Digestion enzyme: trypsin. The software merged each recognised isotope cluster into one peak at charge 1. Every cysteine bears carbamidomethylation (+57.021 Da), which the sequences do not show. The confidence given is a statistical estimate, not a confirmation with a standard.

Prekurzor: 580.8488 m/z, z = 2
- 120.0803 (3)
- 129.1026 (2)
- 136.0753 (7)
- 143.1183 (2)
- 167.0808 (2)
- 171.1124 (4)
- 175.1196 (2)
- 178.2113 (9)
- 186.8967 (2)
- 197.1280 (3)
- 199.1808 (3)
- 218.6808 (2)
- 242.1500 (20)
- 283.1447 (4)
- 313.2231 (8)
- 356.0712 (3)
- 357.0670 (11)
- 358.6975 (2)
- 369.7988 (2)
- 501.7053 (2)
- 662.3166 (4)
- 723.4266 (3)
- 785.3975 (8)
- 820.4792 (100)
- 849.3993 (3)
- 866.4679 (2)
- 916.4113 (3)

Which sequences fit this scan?
IGAVPGIHQLR
Confidence: near certain

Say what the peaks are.
175.1196 [y1], 723.4266 [y6], 820.4792 [y7], 171.1124 [b2], 242.1500 [b3], 143.1183 [a2], 197.1280 [internal VP]